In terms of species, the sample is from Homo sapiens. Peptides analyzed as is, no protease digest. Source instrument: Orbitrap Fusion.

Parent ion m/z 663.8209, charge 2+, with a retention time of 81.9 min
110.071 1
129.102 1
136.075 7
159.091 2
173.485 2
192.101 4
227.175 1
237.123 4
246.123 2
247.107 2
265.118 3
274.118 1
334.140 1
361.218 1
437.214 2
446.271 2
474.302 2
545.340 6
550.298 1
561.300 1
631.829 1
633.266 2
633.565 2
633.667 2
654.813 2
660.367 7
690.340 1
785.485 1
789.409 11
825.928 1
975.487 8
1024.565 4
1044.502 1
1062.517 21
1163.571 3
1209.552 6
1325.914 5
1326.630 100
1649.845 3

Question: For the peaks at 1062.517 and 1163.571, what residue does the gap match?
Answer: The spacing comes out at 101.054. That corresponds to threonine (T), residue mass 101.048.

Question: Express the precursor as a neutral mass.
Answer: First m/z − 1.00728, then × 2: 1325.627 Da.

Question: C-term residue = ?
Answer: Valine (V)

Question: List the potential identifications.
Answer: YTSWEDALSRV, 0.99

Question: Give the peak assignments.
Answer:
361.218  y(3)
474.302  y(4)
545.340  y(5)
660.367  y(6)
789.409  y(7)
975.487  y(8)
1062.517  y(9)
1163.571  y(10)
265.118  b(2)
1209.552  b(10)
1044.502  y(9)-18
247.107  b(2)-18
334.140  b(3)-18
237.123  a(2)
654.813  precursor-18^2+
1326.630  precursor
136.075  Y immonium
159.091  W immonium

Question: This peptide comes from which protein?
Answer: NADH-ubiquinone oxidoreductase 75 kDa subunit, mitochondrial (NDUFS1, P28331), residues 316 to 326.

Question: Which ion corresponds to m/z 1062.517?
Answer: The peak at m/z 1062.517 is the ion y(9), which here means the last 9 residues (SWEDALSRV), charge 1+.

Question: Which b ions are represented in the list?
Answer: b2 and b10.